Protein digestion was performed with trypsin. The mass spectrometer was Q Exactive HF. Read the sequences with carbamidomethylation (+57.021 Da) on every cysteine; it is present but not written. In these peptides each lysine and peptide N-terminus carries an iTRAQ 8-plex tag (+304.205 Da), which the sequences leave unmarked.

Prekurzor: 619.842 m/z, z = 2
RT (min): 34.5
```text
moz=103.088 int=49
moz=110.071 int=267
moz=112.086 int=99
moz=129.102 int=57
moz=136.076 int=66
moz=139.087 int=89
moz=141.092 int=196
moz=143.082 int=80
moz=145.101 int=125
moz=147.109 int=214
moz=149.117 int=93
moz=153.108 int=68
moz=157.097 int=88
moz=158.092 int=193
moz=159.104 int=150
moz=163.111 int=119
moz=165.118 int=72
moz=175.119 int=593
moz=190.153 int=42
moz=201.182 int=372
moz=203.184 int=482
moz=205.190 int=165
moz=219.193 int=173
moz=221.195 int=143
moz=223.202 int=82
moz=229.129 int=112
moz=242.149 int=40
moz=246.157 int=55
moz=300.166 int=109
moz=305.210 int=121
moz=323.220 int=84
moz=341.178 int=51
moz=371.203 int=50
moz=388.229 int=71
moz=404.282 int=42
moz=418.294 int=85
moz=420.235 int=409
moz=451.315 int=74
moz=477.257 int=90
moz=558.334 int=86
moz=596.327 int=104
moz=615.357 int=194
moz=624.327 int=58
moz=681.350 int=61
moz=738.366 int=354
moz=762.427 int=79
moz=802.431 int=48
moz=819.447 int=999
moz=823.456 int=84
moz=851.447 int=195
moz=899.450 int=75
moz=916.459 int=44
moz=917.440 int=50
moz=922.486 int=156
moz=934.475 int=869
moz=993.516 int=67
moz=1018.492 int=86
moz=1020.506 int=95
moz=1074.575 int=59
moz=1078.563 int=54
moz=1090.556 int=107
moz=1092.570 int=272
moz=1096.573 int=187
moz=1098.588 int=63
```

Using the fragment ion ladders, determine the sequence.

The precursor ion at m/z 619.842 carries charge 2+, so its neutral mass is 1237.669 Da.

The y-ion series, read from the C-terminus, with a start of 19.018 (water plus a proton):
y1 175.119: +156.101 = R
y2 246.157: +71.038 = A
y4 388.229: +142.072 = possibly A + A
y6 558.334: +170.105 = tentatively A + V, or G + L/I, order unknown
y7 615.357: +57.023 = G
y8 762.427: +147.070 = F
y9 819.447: +57.020 = G
Spacing between the final y ion and MH+: 419.23 = D with the terminal +304.21

The b ladder begins at 1.007 (a proton) and is read from the N-terminus:
b1 420.235: +419.228 = D with the terminal +304.21
b2 477.257: +57.022 = G
b3 624.327: +147.070 = F
b4 681.350: +57.023 = G
b5 738.366: +57.016 = G
b6 851.447: +113.081 = L/I
b7 922.486: +71.039 = A
b8 993.516: +71.030 = A
Last b ion to whole peptide (MH+, less water): 227.15 = tentatively A + R, order unknown

We match the spectrum to DGFGGLAAAR, calculated mass 1237.672 Da. The ladders do not distinguish L from I.

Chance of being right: 99%
Fragment matches:
819.447 → y9
175.119 → y1
420.235 → b1
738.366 → b5
851.447 → b6
615.357 → y7
158.092 → y1-NH3
922.486 → b7
305.210 → whole tag
229.129 → y2-NH3
300.166 → y3-NH3
596.327 → a3
112.086 → imm R-NH3
477.257 → b2
558.334 → y6
823.456 → a6
143.082 → AA internal
762.427 → y8
388.229 → y4
993.516 → b8
681.350 → b4
624.327 → b3
246.157 → y2
371.203 → y4-NH3
802.431 → y9-NH3
242.149 → GLA internal